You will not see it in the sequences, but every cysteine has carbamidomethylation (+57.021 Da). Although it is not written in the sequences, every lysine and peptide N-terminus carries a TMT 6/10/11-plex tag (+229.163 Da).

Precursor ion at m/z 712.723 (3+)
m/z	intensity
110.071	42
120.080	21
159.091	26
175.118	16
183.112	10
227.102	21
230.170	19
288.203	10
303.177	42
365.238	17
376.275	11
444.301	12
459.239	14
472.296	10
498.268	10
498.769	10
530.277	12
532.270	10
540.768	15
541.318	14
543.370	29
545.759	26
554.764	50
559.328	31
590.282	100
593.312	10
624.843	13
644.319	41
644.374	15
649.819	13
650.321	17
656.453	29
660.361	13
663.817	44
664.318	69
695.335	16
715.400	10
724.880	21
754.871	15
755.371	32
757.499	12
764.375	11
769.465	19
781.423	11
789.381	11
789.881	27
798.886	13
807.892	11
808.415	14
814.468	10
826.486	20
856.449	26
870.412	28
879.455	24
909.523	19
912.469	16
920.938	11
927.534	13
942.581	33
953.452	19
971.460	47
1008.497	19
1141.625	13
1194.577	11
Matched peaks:
159.091 → imm W
175.118 → y1
230.170 → cleaved tag
288.203 → y2
444.301 → b2
532.270 → y4
543.370 → b3
656.453 → b4
695.335 → y5
757.499 → b5
808.415 → y6
879.455 → y7
942.581 → b7
1008.497 → y8
1194.577 → y9
Peptide: TLVLTGQWEALYDEIR (prob. 99%)
Modifications: only the fixed ones
Formula: C95[13C]4H155N22[15N]O29
Explained intensity: 20%
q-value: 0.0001
From protein: deoxyribose-phosphate aldolase (DERA, A0ABI7Z4I7)
Species: Felis catus
Stretches of unproven order: T1-L2, G6-Q7, D13-E14

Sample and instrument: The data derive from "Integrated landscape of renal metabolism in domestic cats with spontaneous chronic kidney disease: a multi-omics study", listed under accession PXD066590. The biological source of the sample is Felis catus. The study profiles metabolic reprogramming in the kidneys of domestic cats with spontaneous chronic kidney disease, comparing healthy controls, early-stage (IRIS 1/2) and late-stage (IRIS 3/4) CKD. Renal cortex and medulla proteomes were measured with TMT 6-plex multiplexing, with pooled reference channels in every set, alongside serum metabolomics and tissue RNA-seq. Sample details: material: kidney medulla. Proteins were digested with trypsin. The spectra were recorded on Orbitrap Fusion Lumos.